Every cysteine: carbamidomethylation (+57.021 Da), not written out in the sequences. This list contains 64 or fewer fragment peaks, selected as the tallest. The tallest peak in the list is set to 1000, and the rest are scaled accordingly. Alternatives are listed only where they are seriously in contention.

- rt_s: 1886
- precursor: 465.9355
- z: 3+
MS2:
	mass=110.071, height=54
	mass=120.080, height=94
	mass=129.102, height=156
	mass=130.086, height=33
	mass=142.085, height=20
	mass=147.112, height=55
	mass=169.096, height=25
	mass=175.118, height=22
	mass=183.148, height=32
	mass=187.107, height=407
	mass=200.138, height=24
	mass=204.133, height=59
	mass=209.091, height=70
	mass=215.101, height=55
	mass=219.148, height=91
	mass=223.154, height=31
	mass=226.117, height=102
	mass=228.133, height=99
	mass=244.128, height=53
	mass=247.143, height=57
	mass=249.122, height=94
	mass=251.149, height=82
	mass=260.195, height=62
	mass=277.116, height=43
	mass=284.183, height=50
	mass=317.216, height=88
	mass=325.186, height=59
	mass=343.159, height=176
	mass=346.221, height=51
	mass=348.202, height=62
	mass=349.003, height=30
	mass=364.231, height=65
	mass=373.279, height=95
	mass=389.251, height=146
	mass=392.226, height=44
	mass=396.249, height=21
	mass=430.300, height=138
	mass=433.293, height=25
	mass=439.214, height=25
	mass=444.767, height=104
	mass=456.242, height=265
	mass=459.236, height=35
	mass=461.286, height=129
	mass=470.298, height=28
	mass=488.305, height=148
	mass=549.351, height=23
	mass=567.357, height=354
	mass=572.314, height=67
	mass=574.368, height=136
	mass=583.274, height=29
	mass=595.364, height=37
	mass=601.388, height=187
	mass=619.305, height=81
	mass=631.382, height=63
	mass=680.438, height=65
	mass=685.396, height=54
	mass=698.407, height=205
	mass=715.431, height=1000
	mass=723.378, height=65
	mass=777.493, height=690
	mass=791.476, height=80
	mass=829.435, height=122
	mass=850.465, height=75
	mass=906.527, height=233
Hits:
* DKVFEPIHLLGK [99%]
PTMs: none | Molecular formula: C66H106N16O17 | Calculated monoisotopic mass: 1394.7922 Da | Matched intensity: 55% | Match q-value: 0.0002 | From protein: Small ribosomal subunit protein uS9c (PPAR00522_LOCUS15566, A0A6U0XC29) | Residues: 50-61 | Neutral mass: 1394.785 Da | Residues the ladder does not order: D1-K2, V3-F4
What each peak is:
- 110.071: imm H
- 120.080: imm F
- 129.102: y1-H2O+
- 130.086: y1-NH3+
- 147.112: y1+
- 187.107: y2-NH3+
- 204.133: y2+
- 219.148: int(VF-CO)
- 223.154: int(IH-CO)
- 226.117: b2-H2O+
- 244.128: b2+
- 247.143: int(VF)
- 249.122: int(FE-CO)
- 251.149: int(IH)
- 277.116: int(FE)
- 284.183: y5++
- 317.216: y3+
- 325.186: b3-H2O+
- 348.202: int(PIH)
- 364.231: int(IHL)
- 389.251: y7++
- 430.300: y4+
- 444.767: y8-H2O++
- 461.286: int(PIHL)
- 567.357: y5+
- 574.368: int(PIHLL)
- 619.305: b5+
- 680.438: y6+
- 777.493: y7+
- 829.435: b7+
- 906.527: y8+

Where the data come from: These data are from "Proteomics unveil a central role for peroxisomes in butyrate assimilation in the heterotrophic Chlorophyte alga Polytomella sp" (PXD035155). The specimen is from Polytomella sp. SAG 198.80. Sample details: strain: SAG 198.80; material: cells; medium: HAP medium with acetate (1 gC/L); time: exponential growth phase. The peptides result from digestion with trypsin. The instrument was Q Exactive HF.